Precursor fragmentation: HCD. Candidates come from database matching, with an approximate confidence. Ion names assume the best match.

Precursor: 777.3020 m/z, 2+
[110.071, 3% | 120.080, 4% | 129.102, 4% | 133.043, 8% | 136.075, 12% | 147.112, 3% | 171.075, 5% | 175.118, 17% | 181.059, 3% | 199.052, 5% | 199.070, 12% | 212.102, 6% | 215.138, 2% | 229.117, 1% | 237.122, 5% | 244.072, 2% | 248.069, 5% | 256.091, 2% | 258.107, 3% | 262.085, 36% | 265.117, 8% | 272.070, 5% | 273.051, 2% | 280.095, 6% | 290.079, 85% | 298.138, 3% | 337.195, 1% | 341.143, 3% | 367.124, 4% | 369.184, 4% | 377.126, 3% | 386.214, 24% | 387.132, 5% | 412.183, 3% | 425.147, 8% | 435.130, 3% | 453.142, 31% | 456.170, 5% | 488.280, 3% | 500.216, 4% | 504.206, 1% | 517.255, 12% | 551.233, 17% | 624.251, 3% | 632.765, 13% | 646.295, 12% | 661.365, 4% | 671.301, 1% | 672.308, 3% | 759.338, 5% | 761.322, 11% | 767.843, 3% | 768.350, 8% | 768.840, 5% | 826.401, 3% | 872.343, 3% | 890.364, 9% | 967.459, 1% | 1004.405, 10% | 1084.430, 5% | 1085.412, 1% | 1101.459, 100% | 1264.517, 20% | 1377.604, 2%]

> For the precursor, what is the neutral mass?
By the relation M = (m/z − 1.00728) × 2, M is 1552.589 Da.

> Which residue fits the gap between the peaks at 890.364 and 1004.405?
Gap 114.041: asparagine (N), residue mass 114.043.

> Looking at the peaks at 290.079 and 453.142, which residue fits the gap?
The gap equals 163.063 and corresponds to tyrosine (Y), which has a residue mass of 163.063.

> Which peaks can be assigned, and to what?
* 175.118 = y1
* 386.214 = y3
* 517.255 = y4
* 646.295 = y5
* 761.322 = y6
* 890.364 = y7
* 1004.405 = y8
* 1101.459 = y9
* 551.233 = y9++
* 1264.517 = y10
* 632.765 = y10++
* 290.079 = b2
* 453.142 = b3
* 369.184 = y3-NH3
* 1084.430 = y9-NH3
* 624.251 = y10-NH3++
* 272.070 = b2-H2O
* 435.130 = b3-H2O
* 133.043 = a1
* 262.085 = a2
* 425.147 = a3
* 212.102 = internal PN
* 341.143 = internal PNE
* 456.170 = internal PNED
* 504.206 = internal EYPN
* 136.075 = Y immonium

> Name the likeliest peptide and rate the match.
C(cam)EYPNEDEMPNR
Est. probability: 0.99

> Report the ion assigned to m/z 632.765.
The peak at m/z 632.765 is y10++: the last 10 residues (YPNEDEMPNR), charge 2+.

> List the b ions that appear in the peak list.
b2 and b3.

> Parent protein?
Serrate RNA effector molecule homolog (SRRT, Q9BXP5), residues 628 to 639.